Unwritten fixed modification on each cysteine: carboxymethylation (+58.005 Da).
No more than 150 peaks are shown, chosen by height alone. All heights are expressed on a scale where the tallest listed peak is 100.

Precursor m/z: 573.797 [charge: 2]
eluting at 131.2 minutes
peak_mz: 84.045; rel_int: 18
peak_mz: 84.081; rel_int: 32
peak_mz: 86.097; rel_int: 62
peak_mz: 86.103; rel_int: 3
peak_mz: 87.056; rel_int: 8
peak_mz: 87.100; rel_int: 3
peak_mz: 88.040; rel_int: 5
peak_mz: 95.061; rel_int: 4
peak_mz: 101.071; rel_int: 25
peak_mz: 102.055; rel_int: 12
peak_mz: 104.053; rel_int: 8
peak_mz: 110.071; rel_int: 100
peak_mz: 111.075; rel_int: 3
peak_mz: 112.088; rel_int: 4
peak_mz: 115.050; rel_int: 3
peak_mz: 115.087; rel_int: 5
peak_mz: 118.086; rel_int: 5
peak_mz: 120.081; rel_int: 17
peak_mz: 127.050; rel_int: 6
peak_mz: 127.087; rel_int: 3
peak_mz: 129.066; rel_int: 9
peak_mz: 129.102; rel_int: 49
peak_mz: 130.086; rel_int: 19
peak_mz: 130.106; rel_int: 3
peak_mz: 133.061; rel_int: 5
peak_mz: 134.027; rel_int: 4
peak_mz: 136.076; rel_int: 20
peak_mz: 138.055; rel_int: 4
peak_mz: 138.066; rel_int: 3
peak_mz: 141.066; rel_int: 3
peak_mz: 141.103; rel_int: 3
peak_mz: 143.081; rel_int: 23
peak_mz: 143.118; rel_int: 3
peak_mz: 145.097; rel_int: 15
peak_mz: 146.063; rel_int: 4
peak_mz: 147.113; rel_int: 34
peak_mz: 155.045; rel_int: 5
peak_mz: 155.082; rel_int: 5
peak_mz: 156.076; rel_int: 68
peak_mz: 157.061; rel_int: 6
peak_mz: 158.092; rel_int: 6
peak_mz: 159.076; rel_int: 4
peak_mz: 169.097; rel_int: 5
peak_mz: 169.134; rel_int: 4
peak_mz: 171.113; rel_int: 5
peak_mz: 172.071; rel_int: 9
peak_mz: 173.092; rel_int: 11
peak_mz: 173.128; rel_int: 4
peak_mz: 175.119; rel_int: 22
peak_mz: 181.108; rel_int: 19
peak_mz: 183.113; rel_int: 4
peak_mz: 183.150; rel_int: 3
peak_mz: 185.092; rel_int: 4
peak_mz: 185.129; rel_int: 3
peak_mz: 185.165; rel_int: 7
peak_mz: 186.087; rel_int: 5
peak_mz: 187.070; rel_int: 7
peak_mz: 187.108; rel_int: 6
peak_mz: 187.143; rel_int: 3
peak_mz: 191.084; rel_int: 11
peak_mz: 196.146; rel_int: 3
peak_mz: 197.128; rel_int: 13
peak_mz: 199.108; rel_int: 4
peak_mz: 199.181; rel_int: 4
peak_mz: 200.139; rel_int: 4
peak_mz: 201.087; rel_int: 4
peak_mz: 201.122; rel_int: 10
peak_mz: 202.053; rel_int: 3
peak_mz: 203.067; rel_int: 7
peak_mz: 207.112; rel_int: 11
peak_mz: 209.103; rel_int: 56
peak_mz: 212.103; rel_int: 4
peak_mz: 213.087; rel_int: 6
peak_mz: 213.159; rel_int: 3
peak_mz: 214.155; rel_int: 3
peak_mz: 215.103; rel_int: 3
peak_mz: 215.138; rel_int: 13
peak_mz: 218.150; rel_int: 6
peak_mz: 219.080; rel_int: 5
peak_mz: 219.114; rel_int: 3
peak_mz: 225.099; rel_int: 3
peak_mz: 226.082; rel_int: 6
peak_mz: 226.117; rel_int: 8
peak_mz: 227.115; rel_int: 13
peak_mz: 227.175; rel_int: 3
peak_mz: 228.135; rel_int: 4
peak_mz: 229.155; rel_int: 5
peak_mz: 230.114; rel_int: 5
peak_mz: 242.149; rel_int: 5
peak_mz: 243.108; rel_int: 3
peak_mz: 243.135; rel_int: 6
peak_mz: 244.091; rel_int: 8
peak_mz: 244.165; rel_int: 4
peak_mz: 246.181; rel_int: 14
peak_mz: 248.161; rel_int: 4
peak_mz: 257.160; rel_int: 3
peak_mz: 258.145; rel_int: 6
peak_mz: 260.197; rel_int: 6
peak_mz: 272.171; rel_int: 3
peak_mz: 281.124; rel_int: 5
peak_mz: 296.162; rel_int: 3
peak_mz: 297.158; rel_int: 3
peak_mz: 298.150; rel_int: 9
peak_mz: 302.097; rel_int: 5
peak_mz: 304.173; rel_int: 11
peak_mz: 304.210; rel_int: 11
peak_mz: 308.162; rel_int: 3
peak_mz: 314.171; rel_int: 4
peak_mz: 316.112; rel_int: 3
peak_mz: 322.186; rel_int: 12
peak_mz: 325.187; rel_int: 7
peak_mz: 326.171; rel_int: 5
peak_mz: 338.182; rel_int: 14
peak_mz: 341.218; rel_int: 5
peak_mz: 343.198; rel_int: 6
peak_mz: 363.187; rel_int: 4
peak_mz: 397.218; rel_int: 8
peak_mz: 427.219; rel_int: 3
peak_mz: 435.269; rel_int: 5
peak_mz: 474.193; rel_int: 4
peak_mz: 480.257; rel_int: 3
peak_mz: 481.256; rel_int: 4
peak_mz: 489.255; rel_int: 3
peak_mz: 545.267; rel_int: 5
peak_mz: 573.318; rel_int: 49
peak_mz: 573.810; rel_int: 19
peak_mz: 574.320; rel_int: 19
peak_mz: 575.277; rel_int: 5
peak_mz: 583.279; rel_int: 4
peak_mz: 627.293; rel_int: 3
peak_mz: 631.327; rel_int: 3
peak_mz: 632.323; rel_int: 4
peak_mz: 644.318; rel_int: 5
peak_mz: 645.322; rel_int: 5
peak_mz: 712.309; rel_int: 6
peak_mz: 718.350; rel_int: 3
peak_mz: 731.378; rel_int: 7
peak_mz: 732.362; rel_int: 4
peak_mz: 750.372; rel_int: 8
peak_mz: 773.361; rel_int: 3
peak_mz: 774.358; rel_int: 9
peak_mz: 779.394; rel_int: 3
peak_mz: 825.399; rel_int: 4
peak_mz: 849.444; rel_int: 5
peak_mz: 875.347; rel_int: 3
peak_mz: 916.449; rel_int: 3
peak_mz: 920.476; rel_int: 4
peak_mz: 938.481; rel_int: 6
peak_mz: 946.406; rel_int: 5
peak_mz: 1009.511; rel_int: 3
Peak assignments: Imm-E-H2O (84.045); Imm-L/I (86.097); Imm-L/I iso1 (87.100); Imm-D (88.040); Imm-E (102.055); Imm-H (110.071); Imm-H iso1 (111.075); y1-H2O (138.066); y1 (156.076); a2 (181.108); b2 (209.103); y2 (227.115); int(VAA) (242.149); int(LEA-H2O) (296.162); y3 (298.150); b3-H2O (304.173); int(LEA) (314.171); int(EAD) (316.112); b3 (322.186); y4 (397.218); b4 (435.269); y6 (583.279); b7-H2O (732.362); b7 (750.372); y8 (825.399); b8 (849.444); b9 (920.476); y9 (938.481); y10 (1009.511)
Rank 1: HALLEADVAAH (prob. 99%)
Modified residues: none
Chemical formula: C50H79N15O16
Calculated mass: 1145.5829 Da
Observed mass: 1145.579 Da

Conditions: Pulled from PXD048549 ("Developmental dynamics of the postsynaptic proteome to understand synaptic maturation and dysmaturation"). The study's record names Callithrix jacchus and Mus musculus. Experimental condition: health: normal; time: adult; extract: postsynaptic density fraction. Protease used: trypsin. Note that the data were acquired on Q Exactive HF-X with HCD fragmentation.